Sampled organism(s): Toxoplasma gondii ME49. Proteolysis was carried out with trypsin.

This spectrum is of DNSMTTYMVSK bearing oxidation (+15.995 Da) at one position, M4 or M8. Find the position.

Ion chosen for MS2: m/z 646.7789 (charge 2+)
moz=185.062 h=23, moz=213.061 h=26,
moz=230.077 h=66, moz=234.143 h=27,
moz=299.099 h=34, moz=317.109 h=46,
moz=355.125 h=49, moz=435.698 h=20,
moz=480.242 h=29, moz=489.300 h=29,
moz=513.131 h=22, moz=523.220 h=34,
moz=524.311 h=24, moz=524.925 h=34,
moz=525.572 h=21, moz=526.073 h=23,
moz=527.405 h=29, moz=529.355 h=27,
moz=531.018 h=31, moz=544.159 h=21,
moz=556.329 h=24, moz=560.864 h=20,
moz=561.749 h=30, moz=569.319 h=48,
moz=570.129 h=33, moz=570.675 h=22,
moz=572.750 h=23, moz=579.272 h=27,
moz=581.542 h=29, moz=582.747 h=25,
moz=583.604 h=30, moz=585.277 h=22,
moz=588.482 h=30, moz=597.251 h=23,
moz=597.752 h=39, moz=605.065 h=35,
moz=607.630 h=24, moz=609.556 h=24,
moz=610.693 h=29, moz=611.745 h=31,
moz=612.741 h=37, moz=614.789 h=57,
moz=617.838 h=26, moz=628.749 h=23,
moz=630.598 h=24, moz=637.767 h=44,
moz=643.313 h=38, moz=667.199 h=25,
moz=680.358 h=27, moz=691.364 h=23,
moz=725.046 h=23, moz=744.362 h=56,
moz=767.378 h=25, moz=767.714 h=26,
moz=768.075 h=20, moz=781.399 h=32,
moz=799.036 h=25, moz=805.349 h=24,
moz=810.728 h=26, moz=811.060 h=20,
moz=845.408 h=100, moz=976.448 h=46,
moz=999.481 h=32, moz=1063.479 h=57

Position of the modification: M8. Written out: DNSMTTYM[+15.9949]VSK. y5 at 643.313, y6 at 744.362 and y7 at 845.408 will fit M8 but will not fit M4.

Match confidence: 0.99
Fragment matches: 230.077 b2 | 234.143 y2 | 299.099 b3-H2O | 317.109 b3 | 637.767 parent-H2O^2 | 643.313 y5 | 680.358 y6-CH4SO | 744.362 y6 | 845.408 y7 | 976.448 y8 | 999.481 y9-CH4SO | 1063.479 y9